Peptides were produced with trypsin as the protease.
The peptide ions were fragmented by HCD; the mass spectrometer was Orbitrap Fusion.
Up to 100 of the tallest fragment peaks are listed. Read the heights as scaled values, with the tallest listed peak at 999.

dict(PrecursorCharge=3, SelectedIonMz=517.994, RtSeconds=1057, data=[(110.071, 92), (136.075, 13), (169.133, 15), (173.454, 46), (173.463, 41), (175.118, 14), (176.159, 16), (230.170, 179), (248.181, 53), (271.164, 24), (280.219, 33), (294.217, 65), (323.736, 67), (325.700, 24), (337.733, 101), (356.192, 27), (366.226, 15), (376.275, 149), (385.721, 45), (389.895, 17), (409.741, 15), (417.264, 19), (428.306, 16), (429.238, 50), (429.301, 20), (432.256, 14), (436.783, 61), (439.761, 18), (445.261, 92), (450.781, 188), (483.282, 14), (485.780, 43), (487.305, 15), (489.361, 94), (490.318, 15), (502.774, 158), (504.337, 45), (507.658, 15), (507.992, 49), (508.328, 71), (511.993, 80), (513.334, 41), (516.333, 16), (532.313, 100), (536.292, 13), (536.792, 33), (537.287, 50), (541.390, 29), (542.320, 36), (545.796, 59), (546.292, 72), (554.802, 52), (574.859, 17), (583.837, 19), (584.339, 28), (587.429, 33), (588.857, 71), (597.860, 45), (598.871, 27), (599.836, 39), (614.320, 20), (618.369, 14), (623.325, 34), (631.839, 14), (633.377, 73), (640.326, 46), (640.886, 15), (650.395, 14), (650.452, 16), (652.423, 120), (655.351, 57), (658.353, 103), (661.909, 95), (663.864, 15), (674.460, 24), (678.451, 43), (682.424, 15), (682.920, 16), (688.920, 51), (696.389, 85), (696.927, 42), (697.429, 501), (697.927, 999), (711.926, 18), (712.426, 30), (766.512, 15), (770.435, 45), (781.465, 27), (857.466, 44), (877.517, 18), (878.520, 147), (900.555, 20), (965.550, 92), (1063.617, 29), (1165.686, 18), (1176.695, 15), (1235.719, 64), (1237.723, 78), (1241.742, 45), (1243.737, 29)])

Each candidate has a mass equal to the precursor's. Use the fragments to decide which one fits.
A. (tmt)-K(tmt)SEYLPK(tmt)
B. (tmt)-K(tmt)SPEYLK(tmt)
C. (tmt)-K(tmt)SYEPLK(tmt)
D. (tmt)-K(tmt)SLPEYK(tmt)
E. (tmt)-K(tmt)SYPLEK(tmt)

Option B: (tmt)-K(tmt)SPEYLK(tmt).

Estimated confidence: confident
Peak assignments: 376.275 y1 +K(tmt), 489.361 y2 +L, 652.423 y3 +Y, 781.465 y4 +E, 878.520 y5 +P, 439.761 y5++, 965.550 y6 +S, 483.282 y6++, 587.429 b1 +(tmt)-K(tmt), 294.217 b1++, 674.460 b2 +S, 337.733 b2++, 900.555 b4 +PE, 450.781 b4++, 1063.617 b5 +Y, 532.313 b5++, 1176.695 b6 +L, 588.857 b6++, 511.993 p-H2O+++, 136.075 immonium Y, 230.170 intact tag
Looks chimeric with: (tmt)-GSAPPGPVPEGSIR [z=3] - 175.118 y1, 432.256 y4, 445.261 b3, 658.353 y6, 696.389 b6